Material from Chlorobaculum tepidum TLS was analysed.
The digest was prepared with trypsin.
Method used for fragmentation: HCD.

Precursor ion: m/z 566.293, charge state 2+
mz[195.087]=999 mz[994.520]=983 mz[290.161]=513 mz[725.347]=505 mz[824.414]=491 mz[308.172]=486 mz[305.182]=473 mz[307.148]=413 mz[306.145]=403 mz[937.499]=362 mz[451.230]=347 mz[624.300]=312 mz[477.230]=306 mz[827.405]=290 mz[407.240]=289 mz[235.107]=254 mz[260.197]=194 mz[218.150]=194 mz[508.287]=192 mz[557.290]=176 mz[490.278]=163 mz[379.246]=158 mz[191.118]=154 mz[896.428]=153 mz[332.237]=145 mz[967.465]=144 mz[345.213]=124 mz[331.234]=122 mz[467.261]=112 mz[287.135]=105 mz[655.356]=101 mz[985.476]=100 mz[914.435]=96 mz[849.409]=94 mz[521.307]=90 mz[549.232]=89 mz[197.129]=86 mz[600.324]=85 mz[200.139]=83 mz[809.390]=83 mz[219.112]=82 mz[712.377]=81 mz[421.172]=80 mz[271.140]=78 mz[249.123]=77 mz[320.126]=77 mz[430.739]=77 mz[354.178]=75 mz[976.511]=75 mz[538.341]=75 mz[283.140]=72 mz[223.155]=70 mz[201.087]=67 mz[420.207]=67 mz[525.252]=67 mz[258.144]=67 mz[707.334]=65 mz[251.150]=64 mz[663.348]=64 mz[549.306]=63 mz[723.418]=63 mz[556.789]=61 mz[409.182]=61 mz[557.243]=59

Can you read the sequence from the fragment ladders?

From precursor m/z 566.293 and charge 2+, the neutral mass comes to 1130.571 Da.

y-ion series, C-terminus onward, starting at 19.018 (water plus a proton):
y2 218.150: +199.132 = maybe A + K; order not shown
y3 305.182: +87.032 = S
y4 420.207: +115.025 = D
y5 477.230: +57.023 = G
y6 624.300: +147.070 = F
y7 725.347: +101.047 = T
y8 824.414: +99.067 = V
y9 937.499: +113.085 = L/I
y10 994.520: +57.021 = G
From the end of the y ladder to the whole peptide (MH+): 137.06 = H

b series (read from the N-terminus; start 1.007, a proton):
b2 195.087: +194.080 = maybe G + H; order not shown
b3 308.172: +113.085 = L/I
b4 407.240: +99.068 = V
b5 508.287: +101.047 = T
b6 655.356: +147.069 = F
b7 712.377: +57.021 = G
b8 827.405: +115.028 = D
b9 914.435: +87.030 = S
b10 985.476: +71.041 = A
Gap from the last b ion to MH+ - H2O: 128.09 = K

The peptide that matches is HGLVTFGDSAK, with a calculated mass of 1130.572 Da. Caveat: nothing in these steps tells L from I.

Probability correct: 0.99
Assigned peaks: 218.15 [y2]; 305.18 [y3]; 420.21 [y4]; 477.23 [y5]; 624.30 [y6]; 725.35 [y7]; 824.41 [y8]; 937.50 [y9]; 994.52 [y10]; 195.09 [b2]; 308.17 [b3]; 407.24 [b4]; 508.29 [b5]; 655.36 [b6]; 712.38 [b7]; 827.41 [b8]; 914.44 [b9]; 985.48 [b10]; 200.14 [y2-H2O]; 707.33 [y7-H2O]; 976.51 [y10-H2O]; 290.16 [b3-H2O]; 490.28 [b5-H2O]; 809.39 [b8-H2O]; 896.43 [b9-H2O]; 967.47 [b10-H2O]; 379.25 [a4]; 557.29 [precursor-H2O++]; 249.12 [int(TF)]; 306.15 [int(TFG)]; 320.13 [int(FGD)]; 421.17 [int(TFGD)]